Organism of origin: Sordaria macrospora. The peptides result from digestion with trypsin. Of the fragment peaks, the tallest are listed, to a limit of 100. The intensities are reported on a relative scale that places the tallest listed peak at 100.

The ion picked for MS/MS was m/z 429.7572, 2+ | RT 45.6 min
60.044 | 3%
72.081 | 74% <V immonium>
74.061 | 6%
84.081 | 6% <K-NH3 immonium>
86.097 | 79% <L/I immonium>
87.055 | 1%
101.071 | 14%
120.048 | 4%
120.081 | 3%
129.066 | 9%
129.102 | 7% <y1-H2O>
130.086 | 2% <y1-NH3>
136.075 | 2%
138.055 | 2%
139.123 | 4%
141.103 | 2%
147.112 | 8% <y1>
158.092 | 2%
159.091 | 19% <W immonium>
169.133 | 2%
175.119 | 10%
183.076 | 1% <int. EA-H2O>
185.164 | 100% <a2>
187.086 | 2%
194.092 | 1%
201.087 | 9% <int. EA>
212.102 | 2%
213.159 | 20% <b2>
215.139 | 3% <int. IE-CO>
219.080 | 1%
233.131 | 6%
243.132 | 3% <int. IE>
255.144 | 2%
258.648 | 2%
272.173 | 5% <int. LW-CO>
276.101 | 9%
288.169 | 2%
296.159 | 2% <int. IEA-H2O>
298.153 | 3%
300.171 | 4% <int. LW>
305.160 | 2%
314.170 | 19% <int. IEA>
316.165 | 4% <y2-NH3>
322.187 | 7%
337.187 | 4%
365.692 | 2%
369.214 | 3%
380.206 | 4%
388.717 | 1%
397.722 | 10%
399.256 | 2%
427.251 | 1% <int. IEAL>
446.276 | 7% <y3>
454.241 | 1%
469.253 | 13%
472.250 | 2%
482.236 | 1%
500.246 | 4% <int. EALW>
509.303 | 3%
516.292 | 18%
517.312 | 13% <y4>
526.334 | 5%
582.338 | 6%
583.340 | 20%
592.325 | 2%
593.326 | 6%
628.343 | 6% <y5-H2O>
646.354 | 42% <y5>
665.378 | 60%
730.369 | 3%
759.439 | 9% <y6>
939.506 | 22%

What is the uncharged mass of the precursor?
857.500 Da, obtained as 2 × (m/z − 1.00728).

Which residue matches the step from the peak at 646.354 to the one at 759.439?
The residue matching the gap of 113.085 is leucine or isoleucine (L/I), residue mass 113.084.

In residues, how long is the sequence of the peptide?
It has 7 residues.

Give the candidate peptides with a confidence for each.
VIEALWK
Estimated confidence: 99%

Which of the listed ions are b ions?
b2.

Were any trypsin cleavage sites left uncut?
Count: 0.

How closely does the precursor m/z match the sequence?
Calculated m/z: 429.7578; error: -1.4 ppm.

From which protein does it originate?
Survival protein SurE-like phosphatase/nucleotidase domain-containing protein (SMACR_03377, A0A8S8ZWI1), residues 198 to 204.